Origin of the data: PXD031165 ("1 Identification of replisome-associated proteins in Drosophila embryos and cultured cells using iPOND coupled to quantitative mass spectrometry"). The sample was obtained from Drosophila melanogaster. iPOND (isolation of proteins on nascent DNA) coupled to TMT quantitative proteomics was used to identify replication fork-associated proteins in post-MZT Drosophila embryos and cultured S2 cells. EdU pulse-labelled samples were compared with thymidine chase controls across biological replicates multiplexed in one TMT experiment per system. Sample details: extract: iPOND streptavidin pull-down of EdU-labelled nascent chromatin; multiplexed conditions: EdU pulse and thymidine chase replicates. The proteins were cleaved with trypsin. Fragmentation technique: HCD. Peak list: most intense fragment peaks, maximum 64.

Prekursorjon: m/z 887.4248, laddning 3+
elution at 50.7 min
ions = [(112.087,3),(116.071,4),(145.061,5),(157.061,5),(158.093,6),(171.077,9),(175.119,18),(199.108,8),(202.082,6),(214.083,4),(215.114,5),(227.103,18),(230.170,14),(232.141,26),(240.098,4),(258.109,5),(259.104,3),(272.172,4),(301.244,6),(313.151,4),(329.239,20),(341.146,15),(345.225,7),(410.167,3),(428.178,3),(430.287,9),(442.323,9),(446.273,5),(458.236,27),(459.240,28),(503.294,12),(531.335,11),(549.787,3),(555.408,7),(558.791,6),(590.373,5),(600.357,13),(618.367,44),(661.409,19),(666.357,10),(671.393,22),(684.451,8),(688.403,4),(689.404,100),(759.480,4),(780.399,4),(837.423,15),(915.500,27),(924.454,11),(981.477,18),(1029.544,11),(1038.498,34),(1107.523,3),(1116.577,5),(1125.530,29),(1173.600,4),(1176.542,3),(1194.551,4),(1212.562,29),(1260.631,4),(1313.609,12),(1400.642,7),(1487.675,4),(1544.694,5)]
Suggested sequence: [TMT6plex]-VTTSAPENSGSSTSSGGSGNYGTIGR
Probability: 99%
Alternatives: nothing close
Formula: C104[13C]4H175N32[15N]O45; Monoisotopic mass: 2659.2524 Da; Cleavages seen: 24 of 25; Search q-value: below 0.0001; Protein match: Protein enabled (ena, Q8T4F7); Residues: 806-831; Residues the ladder does not order: P6-E7
Marked peaks: y1+ = 175.119, y2+ = 232.141, y3+ = 345.225, y4+ = 446.273, y5+ = 503.294, y6+ = 666.357, y7+ = 780.399, y8+ = 837.423, y9+ = 924.454, y10+ = 981.477, y11+ = 1038.498, y12+ = 1125.530, y13+ = 1212.562, y14+ = 1313.609, y15+ = 1400.642, y16+ = 1487.675, y17+ = 1544.694, b1+ = 329.239, b2+ = 430.287, b3+ = 531.335, b4+ = 618.367, b5+ = 689.404, b7+ = 915.500, b8+ = 1029.544, b9+ = 1116.577, b10+ = 1173.600, b11+ = 1260.631, y1-NH3+ = 158.093, y2-NH3+ = 215.114, y12-H2O+ = 1107.523, y13-H2O+ = 1194.551, b4-H2O+ = 600.357, b5-H2O+ = 671.393, a1+ = 301.244, a4+ = 590.373, a5+ = 661.409, int SG = 145.061, int PE-CO = 199.108, int NS = 202.082, int PE = 227.103, int NSG = 259.104, int PEN = 341.146, int PENS = 428.178, R-NH3 immonium = 112.087, tag ion = 230.170